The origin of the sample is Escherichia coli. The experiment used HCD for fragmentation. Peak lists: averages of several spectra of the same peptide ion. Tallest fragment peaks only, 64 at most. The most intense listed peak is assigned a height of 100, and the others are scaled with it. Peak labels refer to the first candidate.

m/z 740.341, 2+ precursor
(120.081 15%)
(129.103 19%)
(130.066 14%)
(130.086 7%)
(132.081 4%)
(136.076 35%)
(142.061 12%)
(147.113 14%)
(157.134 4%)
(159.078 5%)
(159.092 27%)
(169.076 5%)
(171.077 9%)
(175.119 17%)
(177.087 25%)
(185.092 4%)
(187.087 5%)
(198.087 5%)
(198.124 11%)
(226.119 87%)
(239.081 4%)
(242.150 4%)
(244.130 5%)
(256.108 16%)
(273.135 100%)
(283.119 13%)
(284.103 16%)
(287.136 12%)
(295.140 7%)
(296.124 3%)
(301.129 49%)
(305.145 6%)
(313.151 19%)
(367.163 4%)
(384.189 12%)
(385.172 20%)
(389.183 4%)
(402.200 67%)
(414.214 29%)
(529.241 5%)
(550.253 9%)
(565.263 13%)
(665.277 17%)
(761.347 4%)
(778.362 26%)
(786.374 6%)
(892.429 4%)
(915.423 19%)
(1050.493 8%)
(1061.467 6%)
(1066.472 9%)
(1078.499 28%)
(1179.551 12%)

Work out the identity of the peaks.
273.135 is a2 | 226.119 is int(PQ) | 402.200 is y4 | 301.129 is b2 | 136.076 is imm(Y) | 414.214 is b3 | 159.092 is imm(W) | 177.087 is y2 | 385.172 is y4-17 | 915.423 is b7 | 313.151 is int(PQS) | 284.103 is b2-17 | 283.119 is b2-18 | 565.263 is y5 | 1179.551 is y10 | 384.189 is y4-18 | 287.136 is y3-18 | 198.124 is int(PQ-28) | 1066.472 is y9 | 550.253 is int(KEEY) | 295.140 is int(PQS-18) | 786.374 is b6 | 1061.467 is b8-17 | 305.145 is y3 | 159.078 is y2-18 | 529.241 is b4 | 244.130 is int(DK) | 389.183 is int(YPQ)

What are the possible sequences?
NWIDKEEYPQSA
Assignment confidence: very strong
Competing matches: nothing close

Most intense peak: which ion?
m/z 273.135 corresponds to a2, i.e. the first 2 residues (NW), charge 1+, minus CO.